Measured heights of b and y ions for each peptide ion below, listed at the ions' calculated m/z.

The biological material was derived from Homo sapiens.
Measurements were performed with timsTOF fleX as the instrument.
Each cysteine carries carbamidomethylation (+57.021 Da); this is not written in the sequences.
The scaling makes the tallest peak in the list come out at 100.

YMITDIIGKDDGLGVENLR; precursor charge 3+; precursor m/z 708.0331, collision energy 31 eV
mz=630.357; ab=48; assignment=y5
mz=857.484; ab=36; assignment=y8
mz=857.952; ab=81; assignment=y16^2
mz=907.459; ab=20; assignment=b8
mz=914.494; ab=67; assignment=y17^2
mz=917.948; ab=39; assignment=b17^2
mz=972.511; ab=29; assignment=y9
mz=980.014; ab=100; assignment=y18^2
mz=1087.538; ab=29; assignment=y10
mz=1272.654; ab=60; assignment=y12

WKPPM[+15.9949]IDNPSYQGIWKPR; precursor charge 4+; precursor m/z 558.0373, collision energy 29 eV
mz=673.316; ab=100; assignment=b11^2
mz=884.433; ab=64; assignment=b7
mz=884.510; ab=42; assignment=y7
mz=909.454; ab=97; assignment=y15^2
mz=998.476; ab=18; assignment=b8
mz=1047.573; ab=54; assignment=y8
mz=1134.605; ab=75; assignment=y9

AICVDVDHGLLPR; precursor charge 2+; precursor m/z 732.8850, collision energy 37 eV
mz=906.516; ab=63; assignment=y8
mz=910.409; ab=37; assignment=b8
mz=967.430; ab=52; assignment=b9
mz=1021.543; ab=73; assignment=y9
mz=1080.514; ab=37; assignment=b10
mz=1120.611; ab=100; assignment=y10
mz=1280.642; ab=53; assignment=y11
mz=1290.651; ab=68; assignment=b12

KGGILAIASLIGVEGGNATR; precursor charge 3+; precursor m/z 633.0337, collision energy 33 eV
mz=487.257; ab=29; assignment=y10^2
mz=811.467; ab=100; assignment=b18^2
mz=856.489; ab=48; assignment=y18^2
mz=860.422; ab=29; assignment=y9
mz=924.588; ab=29; assignment=b10
mz=973.506; ab=26; assignment=y10
mz=1037.672; ab=24; assignment=b11
mz=1094.693; ab=30; assignment=b12

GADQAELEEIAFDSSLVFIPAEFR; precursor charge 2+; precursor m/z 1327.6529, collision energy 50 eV
mz=879.472; ab=25; assignment=y7
mz=943.400; ab=50; assignment=b9
mz=978.541; ab=33; assignment=y8
mz=1056.484; ab=100; assignment=b10
mz=1127.521; ab=22; assignment=b11

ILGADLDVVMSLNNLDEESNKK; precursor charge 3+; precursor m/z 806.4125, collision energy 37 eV
mz=797.440; ab=27; assignment=b8
mz=860.433; ab=58; assignment=y15^2
mz=917.946; ab=46; assignment=y16^2
mz=962.479; ab=70; assignment=y8
mz=974.488; ab=100; assignment=y17^2
mz=1027.549; ab=78; assignment=b10
mz=1032.002; ab=23; assignment=y18^2
mz=1067.520; ab=53; assignment=y19^2
mz=1096.031; ab=82; assignment=y20^2
mz=1152.573; ab=39; assignment=y21^2
mz=1190.565; ab=52; assignment=y10
mz=1227.665; ab=28; assignment=b12

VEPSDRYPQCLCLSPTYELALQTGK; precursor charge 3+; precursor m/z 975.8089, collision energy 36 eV
mz=528.230; ab=49; assignment=b5
mz=847.394; ab=58; assignment=b7
mz=847.445; ab=17; assignment=y15^2
mz=853.387; ab=89; assignment=b14^2
mz=901.914; ab=75; assignment=b15^2
mz=952.438; ab=51; assignment=b16^2
mz=991.490; ab=100; assignment=y17^2
mz=1022.552; ab=46; assignment=y9
mz=1040.016; ab=78; assignment=y18^2
mz=1072.506; ab=17; assignment=b9
mz=1098.490; ab=98; assignment=b18^2

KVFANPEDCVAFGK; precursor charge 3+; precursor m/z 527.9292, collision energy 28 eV
mz=463.208; ab=17; assignment=y8^2
mz=796.366; ab=19; assignment=y7
mz=901.441; ab=30; assignment=b8
mz=925.408; ab=100; assignment=y8
mz=1022.461; ab=75; assignment=y9
mz=1061.472; ab=32; assignment=b9
mz=1160.541; ab=11; assignment=b10

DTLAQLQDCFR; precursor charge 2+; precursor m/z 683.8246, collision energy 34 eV
mz=322.187; ab=1; assignment=y2
mz=597.245; ab=2; assignment=y4
mz=725.304; ab=1; assignment=y5
mz=838.388; ab=9; assignment=y6
mz=885.431; ab=1; assignment=b8
mz=966.446; ab=100; assignment=y7
mz=1037.483; ab=19; assignment=y8
mz=1045.462; ab=1; assignment=b9
mz=1150.567; ab=4; assignment=y9
mz=1192.530; ab=3; assignment=b10

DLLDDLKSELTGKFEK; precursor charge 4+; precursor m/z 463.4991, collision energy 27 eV
mz=608.340; ab=100; assignment=y5
mz=755.393; ab=100; assignment=y13^2
mz=813.435; ab=70; assignment=b7
mz=951.515; ab=85; assignment=y8
mz=1038.547; ab=63; assignment=y9